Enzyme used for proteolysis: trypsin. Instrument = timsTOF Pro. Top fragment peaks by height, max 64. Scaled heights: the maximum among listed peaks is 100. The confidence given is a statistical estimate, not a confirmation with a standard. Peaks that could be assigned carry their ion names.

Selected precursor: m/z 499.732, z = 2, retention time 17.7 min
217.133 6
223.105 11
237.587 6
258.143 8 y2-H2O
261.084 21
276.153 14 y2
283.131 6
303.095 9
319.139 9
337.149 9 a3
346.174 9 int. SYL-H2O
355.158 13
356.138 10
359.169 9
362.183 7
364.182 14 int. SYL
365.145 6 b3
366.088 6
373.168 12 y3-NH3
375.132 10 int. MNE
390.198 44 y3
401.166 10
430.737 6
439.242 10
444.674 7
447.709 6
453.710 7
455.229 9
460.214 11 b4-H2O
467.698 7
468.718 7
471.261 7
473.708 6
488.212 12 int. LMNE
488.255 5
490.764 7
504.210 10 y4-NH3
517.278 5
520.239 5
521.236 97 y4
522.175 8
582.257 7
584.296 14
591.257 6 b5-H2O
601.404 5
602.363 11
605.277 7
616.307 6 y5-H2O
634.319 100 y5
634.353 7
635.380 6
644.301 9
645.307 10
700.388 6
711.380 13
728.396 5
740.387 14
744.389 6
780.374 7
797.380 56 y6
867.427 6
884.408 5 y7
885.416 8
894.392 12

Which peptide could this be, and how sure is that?
NSYLMNEK
Assignment confidence: confident

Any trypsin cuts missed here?
No site was missed.

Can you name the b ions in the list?
b3.